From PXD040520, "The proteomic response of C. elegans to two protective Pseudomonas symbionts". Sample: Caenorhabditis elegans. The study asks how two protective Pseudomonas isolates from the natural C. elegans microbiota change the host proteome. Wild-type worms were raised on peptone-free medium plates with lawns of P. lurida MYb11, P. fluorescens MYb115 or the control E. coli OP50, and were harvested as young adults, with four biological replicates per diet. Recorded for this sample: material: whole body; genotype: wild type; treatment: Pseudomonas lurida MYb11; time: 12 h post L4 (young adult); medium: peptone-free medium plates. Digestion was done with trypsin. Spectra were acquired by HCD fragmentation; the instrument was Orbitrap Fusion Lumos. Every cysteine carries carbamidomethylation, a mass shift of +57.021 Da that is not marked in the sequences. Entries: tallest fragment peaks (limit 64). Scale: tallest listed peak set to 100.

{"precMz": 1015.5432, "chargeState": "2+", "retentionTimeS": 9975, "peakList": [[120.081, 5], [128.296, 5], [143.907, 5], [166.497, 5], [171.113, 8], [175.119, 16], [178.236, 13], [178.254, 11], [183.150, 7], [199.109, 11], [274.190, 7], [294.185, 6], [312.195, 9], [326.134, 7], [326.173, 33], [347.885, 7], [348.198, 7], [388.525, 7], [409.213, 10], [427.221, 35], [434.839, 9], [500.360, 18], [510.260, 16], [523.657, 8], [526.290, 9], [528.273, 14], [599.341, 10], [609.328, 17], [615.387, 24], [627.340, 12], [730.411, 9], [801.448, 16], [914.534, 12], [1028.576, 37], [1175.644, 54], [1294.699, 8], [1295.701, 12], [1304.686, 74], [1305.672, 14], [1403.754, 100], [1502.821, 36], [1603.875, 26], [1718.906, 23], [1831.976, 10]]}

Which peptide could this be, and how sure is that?
TPLDTVVEFNIADDLLVR
Estimated probability: 99%

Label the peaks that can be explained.
1403.754 y12, 1304.686 y11, 1175.644 y10, 1028.576 y9, 1502.821 y13, 427.221 b4, 326.173 int(PLD), 1603.875 y14, 615.387 y5, 1718.906 y15, 500.360 y4, 609.328 b6-H2O, 510.260 b5-H2O, 801.448 y7, 175.119 y1, 528.273 b5, 627.340 b6, 914.534 y8, 199.109 b2, 1831.976 y16, 599.341 a6, 409.213 b4-H2O, 526.290 int(PLDTV), 312.195 b3, 730.411 y6, 171.113 a2, 274.190 y2, 294.185 b3-H2O, 120.081 imm(F)

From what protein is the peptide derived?
Adenylate kinase (let-754, P34346), residues 131 to 148.

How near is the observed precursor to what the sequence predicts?
The error is -0.7 ppm, given a calculated m/z of 1015.5439.

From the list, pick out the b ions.
b2, b3, b4, b5 and b6.

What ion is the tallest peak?
m/z 1403.754 is due to y12, that is, the last 12 residues (VEFNIADDLLVR), charge 1+.